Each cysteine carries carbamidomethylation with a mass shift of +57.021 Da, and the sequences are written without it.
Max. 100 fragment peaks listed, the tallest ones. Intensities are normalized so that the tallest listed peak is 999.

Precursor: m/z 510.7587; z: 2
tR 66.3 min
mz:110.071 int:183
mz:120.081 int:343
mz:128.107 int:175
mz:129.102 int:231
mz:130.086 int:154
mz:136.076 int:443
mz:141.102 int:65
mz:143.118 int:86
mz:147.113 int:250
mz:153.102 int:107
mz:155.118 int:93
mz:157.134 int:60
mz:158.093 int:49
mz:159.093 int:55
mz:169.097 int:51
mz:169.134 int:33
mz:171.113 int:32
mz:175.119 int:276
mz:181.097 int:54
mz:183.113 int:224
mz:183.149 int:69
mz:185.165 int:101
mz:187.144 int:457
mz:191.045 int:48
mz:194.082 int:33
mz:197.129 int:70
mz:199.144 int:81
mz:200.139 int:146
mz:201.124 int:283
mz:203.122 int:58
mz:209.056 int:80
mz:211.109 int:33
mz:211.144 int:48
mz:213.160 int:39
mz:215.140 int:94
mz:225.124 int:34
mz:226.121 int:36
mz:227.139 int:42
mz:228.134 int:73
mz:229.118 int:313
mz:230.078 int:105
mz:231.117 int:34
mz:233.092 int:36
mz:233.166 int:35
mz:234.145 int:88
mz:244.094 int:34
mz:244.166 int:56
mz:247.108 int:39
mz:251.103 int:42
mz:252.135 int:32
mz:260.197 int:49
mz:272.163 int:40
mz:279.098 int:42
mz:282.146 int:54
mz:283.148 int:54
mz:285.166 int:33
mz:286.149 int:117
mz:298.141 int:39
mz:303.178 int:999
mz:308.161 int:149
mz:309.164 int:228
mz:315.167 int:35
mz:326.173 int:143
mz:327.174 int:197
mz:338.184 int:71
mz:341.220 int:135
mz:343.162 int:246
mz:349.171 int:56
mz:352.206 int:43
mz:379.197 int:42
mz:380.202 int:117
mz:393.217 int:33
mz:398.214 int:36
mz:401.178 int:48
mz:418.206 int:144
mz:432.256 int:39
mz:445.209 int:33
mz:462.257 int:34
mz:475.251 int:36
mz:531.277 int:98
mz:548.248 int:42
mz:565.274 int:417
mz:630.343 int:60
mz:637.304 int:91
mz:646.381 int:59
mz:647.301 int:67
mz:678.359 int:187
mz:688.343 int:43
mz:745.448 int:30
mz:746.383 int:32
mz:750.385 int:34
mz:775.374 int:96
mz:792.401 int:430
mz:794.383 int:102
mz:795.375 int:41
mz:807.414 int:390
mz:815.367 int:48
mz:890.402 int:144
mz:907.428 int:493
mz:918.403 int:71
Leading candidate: IDNLFDQR
P(correct): 0.99
Mods: none
Monoisotopic mass: 1019.5036 Da
Precursor mass error: -0.7 ppm
Matched intensity: 40%
Measured neutral mass: 1019.503 Da
Residues whose order the peaks leave open: none
Annotation: 303.178 y2, 907.428 y7, 792.401 y6, 565.274 y4, 120.081 imm(F), 229.118 b2, 201.124 a2, 175.119 y1, 343.162 b3, 678.359 y5, 418.206 y3, 890.402 y7-NH3, 286.149 y2-NH3, 775.374 y6-NH3, 158.093 y1-NH3, 401.178 y3-NH3, 548.248 y4-NH3, 315.167 a3, 445.209 y7-H2O^2, 211.109 b2-H2O, 285.166 y2-H2O

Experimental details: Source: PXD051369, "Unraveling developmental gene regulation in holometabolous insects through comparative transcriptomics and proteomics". organism=Bombyx mori. Recorded for this sample: material: whole animal; time: egg, freshly laid (white); stage: egg. Cleaved with trypsin. Note that the data were acquired on Orbitrap Exploris 480 with HCD fragmentation.